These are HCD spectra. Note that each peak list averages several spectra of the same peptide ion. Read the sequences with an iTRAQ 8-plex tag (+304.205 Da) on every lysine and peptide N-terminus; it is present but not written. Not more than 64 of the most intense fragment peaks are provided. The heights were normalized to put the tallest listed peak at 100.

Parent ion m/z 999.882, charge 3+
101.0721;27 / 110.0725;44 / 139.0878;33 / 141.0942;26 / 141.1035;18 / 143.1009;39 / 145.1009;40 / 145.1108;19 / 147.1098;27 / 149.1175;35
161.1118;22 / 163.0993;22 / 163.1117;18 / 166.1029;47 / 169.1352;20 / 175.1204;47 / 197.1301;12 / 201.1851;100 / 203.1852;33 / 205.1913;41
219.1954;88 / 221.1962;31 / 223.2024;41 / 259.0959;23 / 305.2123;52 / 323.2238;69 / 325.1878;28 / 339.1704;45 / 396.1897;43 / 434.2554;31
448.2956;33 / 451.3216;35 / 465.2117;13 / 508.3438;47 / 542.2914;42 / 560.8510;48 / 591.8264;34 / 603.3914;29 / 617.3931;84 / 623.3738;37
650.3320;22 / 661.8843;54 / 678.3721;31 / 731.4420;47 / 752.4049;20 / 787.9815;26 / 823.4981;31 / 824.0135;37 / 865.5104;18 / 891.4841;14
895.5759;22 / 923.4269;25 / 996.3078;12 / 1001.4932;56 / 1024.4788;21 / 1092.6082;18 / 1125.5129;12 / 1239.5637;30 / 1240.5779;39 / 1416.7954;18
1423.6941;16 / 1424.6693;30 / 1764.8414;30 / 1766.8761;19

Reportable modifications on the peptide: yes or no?
No modification to report.

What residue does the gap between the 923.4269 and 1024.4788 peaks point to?
The separation is 101.0519, consistent with threonine (T) at residue mass 101.0477.

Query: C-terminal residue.
That is arginine (R).

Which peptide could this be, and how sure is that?
* SAKPQLPMIAINTTAGTASEMTR (99%)

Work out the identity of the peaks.
101.0721 imm(Q); 175.1204 y(1); 305.2123 tag ion; 448.2956 b(3)++; 560.8510 b(5)++; 617.3931 b(6)++; 731.4420 b(8)++; 787.9815 b(9)++; 823.4981 b(10)++; 824.0135 b(10)++ isotope; 895.5759 b(3); 923.4269 y(9); 1024.4788 y(10); 1125.5129 y(11); 1239.5637 y(12); 1240.5779 y(12) isotope; 1423.6941 y(14); 1764.8414 y(17)

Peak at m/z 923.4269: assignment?
The signal at m/z 923.4269 is annotated y(9): the last 9 residues (AGTASEMTR), charge 1+.

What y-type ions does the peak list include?
y1, y9, y10, y11, y12, y14 and y17.